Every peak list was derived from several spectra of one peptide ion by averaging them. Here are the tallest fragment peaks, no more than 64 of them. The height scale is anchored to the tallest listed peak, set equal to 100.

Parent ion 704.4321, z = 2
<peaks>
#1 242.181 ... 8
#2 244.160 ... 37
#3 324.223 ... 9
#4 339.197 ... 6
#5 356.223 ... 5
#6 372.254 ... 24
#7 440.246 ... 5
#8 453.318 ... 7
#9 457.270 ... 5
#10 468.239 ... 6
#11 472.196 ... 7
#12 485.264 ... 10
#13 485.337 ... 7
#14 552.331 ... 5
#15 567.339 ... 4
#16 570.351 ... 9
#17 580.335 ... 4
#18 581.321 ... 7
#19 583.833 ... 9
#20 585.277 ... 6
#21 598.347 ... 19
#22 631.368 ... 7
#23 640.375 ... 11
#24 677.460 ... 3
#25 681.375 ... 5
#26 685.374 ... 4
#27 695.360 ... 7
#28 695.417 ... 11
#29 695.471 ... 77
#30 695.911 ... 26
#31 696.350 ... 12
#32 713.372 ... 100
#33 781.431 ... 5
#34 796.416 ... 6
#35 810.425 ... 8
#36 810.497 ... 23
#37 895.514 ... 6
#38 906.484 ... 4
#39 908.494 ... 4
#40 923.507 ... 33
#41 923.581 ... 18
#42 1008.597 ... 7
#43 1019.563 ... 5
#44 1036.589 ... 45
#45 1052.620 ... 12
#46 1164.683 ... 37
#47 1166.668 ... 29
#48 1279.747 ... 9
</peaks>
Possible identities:
  KLNELDPLLKPK 0.99
PTMs: none | Elemental formula: C65H114N16O18 | Calculated monoisotopic mass: 1406.8497 Da | Share of listed intensity explained: 93% | Bonds covered: 11 of 11 | Order not shown by the fragments: none
Peak assignments: {"b2+": 242.181, "y2+": 244.160, "internal PLL": 324.223, "b3-NH3+": 339.197, "b3+": 356.223, "y3+": 372.254, "a4+": 457.270, "b4-NH3+": 468.239, "internal NELD": 472.196, "b4+": 485.264, "y4+": 485.337, "a5+": 570.351, "b5-H2O+": 580.335, "b5-NH3+": 581.321, "y10++": 583.833, "b5+": 598.347, "b11++": 631.368, "y11++": 640.375, "a6+": 685.374, "b6-H2O+": 695.360, "p-H2O++": 695.417, "y6+": 695.471, "p-NH3++": 695.911, "b6-NH3+": 696.350, "b6+": 713.372, "b7+": 810.425, "y7+": 810.497, "a8+": 895.514, "b8-NH3+": 906.484, "b8+": 923.507, "y8+": 923.581, "a9+": 1008.597, "b9-NH3+": 1019.563, "b9+": 1036.589, "y9+": 1052.620, "b10+": 1164.683, "y10+": 1166.668, "y11+": 1279.747}

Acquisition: Organism of origin: Zea mays. Fragmentation type: CID.